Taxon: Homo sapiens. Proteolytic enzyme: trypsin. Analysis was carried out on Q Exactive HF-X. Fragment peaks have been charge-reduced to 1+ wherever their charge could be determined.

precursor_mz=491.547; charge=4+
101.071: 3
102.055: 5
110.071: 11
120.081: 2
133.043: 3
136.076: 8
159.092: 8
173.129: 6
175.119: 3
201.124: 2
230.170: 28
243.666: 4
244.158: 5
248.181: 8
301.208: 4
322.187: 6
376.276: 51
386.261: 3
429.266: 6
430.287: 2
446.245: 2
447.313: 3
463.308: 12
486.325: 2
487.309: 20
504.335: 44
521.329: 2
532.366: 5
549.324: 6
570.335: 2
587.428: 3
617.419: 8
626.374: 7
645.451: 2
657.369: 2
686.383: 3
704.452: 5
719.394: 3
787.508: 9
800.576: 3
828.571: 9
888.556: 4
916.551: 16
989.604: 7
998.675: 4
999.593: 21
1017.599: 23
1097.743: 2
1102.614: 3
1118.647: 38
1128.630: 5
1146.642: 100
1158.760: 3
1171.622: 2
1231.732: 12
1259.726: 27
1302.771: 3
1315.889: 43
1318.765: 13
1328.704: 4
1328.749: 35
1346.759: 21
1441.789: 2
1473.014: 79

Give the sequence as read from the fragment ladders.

The precursor at m/z 491.547 with charge 4+ has a neutral mass of 1962.159 Da.

y ladder as read from the C-terminus, with water plus a proton (19.018) as the base:
y1 376.276: +357.258 = K(+229.16)
y2 504.335: +128.059 = Q
y3 617.419: +113.084 = L/I
y4 704.452: +87.033 = S
How far from the last y ion to MH+? 1258.71 = unidentified residues

b series | from N-terminus | start H+ (1.007):
b1 301.208: +300.201 = A with the terminal +229.16
b3 787.508: +486.300 = tentatively E + K(+229.16), order unknown
b4 916.551: +129.043 = E
b5 1017.599: +101.048 = T
b6 1146.642: +129.043 = E
b7 1259.726: +113.084 = L/I
b8 1346.759: +87.033 = S
MH+ - H2O - last b ion: 598.40 = unidentified residues

That gives (+229.16)-A<486.300>ETELSLQK(+229.16); these steps do not settle the rest. L is written for L/I.

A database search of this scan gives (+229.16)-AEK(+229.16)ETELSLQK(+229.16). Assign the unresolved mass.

486.300: EK(+229.16), 486.300 by calculation
The peptide's calculated mass is 1962.161 Da.

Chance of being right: 99%
Fragment assignments:
m/z 1146.642: b6
m/z 376.276: y1
m/z 504.335: y2
m/z 1118.647: a6
m/z 1328.749: b8-H2O
m/z 230.170: whole tag
m/z 1259.726: b7
m/z 1017.599: b5
m/z 1346.759: b8
m/z 999.593: b5-H2O
m/z 487.309: y2-NH3
m/z 916.551: b4
m/z 1318.765: a8
m/z 1231.732: a7
m/z 787.508: b3
m/z 617.419: y3
m/z 989.604: a5
m/z 173.129: LS-CO internal
m/z 244.158: y2-NH3²⁺
m/z 704.452: y4
m/z 1128.630: b6-H2O
m/z 102.055: imm. E
m/z 888.556: a4
m/z 301.208: b1
m/z 101.071: imm. Q
m/z 486.325: y2-H2O
m/z 201.124: LS internal